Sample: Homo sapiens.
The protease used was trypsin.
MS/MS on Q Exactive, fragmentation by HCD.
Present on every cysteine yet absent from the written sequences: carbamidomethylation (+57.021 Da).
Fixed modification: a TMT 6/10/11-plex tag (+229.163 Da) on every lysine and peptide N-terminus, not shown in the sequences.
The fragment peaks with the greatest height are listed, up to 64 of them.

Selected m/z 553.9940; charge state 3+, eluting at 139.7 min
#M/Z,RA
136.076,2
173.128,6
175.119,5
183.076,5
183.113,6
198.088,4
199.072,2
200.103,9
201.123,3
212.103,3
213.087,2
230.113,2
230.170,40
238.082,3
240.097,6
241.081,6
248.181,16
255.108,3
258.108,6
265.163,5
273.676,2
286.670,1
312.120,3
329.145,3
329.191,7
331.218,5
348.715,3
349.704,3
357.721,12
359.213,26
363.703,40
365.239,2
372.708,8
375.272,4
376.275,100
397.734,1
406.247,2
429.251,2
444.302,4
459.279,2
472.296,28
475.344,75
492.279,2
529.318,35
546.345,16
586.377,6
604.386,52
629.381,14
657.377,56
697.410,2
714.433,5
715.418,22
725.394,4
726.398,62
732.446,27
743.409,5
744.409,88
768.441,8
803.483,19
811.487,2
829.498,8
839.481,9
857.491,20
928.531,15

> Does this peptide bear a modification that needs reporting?
None.

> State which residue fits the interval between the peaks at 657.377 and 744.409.
The step is 87.032; serine (S) has residue mass 87.032 and matches it.

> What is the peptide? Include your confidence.
1. ELGQSLAQEVK (confidence 0.99)

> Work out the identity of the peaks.
173.13 internal SL-CO; 183.11 internal SL-H2O; 200.10 internal AQ; 201.12 internal SL; 230.11 internal QE-CO; 230.17 whole tag; 240.10 internal QE-H2O; 258.11 internal QE; 329.15 internal AQE; 331.22 a1; 357.72 y4-H2O++; 359.21 b1; 376.28 y1; 444.30 a2; 472.30 b2; 475.34 y2; 529.32 b3; 586.38 y3-H2O; 604.39 y3; 629.38 a4; 657.38 b4; 714.43 y4-H2O; 715.42 y4-NH3; 726.40 b5-H2O; 732.45 y4; 744.41 b5; 803.48 y5; 829.50 a6; 839.48 b6-H2O; 857.49 b6; 928.53 b7

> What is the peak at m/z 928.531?
The ion b7 accounts for m/z 928.531: the first 7 residues (ELGQSLA), charge 1+.

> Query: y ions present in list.
y1, y2, y3, y4 and y5.